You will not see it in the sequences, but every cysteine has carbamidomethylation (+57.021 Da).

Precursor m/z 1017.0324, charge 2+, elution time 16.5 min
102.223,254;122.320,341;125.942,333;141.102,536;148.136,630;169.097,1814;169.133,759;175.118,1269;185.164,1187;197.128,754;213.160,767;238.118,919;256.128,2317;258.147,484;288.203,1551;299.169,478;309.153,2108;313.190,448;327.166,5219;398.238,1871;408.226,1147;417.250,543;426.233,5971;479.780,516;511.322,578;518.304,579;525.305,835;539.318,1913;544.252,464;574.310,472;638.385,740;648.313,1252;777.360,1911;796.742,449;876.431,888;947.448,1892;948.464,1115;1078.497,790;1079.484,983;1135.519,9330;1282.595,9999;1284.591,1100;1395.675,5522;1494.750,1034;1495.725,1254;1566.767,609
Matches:
1. VIPASAVIFGMAVECAEIR [99%]
Formula: C90H149N23O26S2
Precursor mass error: +0.8 ppm
Matched intensity: 77%
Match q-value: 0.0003
Measured neutral mass: 2032.050 Da
Peak annotations:
141.102	internal PA-CO
169.097	internal PA
175.118	y1
185.164	a2
213.160	b2
238.118	internal PAS-H2O
256.128	internal PAS
258.147	internal SAV
288.203	y2
327.166	internal PASA
417.250	y3
426.233	internal PASAV
511.322	a6
539.318	b6
638.385	b7
648.313	y5
777.360	y6
876.431	y7
947.448	y8
1078.497	y9
1135.519	y10
1282.595	y11
1395.675	y12
1494.750	y13

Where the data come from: Peptides were generated by digestion with trypsin. Instrument = Orbitrap Fusion Lumos.